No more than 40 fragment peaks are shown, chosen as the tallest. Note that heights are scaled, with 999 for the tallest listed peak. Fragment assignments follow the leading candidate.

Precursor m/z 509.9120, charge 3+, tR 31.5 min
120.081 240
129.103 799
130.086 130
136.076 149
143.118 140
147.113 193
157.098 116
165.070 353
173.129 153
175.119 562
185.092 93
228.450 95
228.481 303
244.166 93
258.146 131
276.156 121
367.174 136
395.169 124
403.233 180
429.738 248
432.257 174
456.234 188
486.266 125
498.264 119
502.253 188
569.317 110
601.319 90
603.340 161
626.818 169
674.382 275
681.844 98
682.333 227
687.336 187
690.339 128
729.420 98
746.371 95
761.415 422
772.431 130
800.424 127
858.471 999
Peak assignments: y1 +R (175.119), y3 +ID (403.233), y5 +SL (603.340), y6 +A (674.382), y7 +S (761.415), y8 +P (858.471), y8^2+ (429.738), y9^2+ +H (498.264), y12^2+ +GEA (626.818), y13-18^2+ (681.844), y13-17^2+ (682.333), PS-28 internal (157.098), PS internal (185.092), GEAH internal (395.169)
Peptide call: M[+15.9949]QGEAHPSASLIDR [99%]
Modifications: oxidation on M1
Monoisotopic mass: 1526.7147 Da
Error: -0.4 ppm
Intensity explained: 45%
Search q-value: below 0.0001
Organism: Homo sapiens
Residues whose order the peaks leave open: M1-Q2, G3-A5, S10-L11, I12-D13
Further peaks fit a co-eluting peptide: RLTDSNLKVPEEK, 3+, precursor 510.28. Ions: y1 (147.113), y2 (276.156), b4 (486.266), y4 (502.253), y5 (601.319), y6 (729.420), b7 (800.424)

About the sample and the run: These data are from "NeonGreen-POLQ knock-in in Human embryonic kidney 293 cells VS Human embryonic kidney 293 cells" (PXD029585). Sample organism: Homo sapiens. Sample conditions: strain: HEK-293T; material: nuclear extract; extract: mNeonGreen-Trap immunoprecipitation. Cleavage enzyme: trypsin. Fragmentation was carried out by HCD, with Orbitrap Exploris 480 as the instrument.